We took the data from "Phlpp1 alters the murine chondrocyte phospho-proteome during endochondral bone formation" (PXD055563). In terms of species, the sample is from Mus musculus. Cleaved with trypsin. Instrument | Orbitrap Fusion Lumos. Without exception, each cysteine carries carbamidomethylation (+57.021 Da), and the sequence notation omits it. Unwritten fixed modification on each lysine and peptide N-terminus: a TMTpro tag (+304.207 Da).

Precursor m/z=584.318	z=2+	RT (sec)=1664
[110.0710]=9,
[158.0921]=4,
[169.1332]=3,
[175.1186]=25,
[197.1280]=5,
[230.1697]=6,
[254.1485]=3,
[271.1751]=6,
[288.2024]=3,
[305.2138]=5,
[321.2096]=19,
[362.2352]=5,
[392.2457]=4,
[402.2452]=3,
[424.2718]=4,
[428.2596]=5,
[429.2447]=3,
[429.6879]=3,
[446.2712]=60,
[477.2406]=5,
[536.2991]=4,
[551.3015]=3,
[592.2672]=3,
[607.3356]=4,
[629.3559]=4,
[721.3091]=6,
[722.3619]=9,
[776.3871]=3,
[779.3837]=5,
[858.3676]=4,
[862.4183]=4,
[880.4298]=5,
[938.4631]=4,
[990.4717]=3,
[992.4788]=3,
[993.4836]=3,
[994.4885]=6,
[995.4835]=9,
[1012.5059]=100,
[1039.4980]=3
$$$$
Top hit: SSGADGTIR, 0.99
Modified residues: only the fixed ones
Elemental formula: C41[13C]7H83N13[15N]2O18
Theoretical neutral mass: 1166.6216 Da
Share of listed intensity explained: 41%
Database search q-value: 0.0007
Organism: Mus musculus
Cleavage: one end was not made by the enzyme
Fragment ions:
* 158.0921 = y1-NH3
* 175.1186 = y1
* 271.1751 = y2-NH3
* 288.2024 = y2
* 305.2138 = intact tag
* 392.2457 = b1
* 428.2596 = y4-H2O
* 429.2447 = y4-NH3
* 446.2712 = y4
* 536.2991 = b3
* 607.3356 = b4
* 722.3619 = b5
* 776.3871 = y8
* 779.3837 = b6
* 862.4183 = b7-H2O
* 880.4298 = b7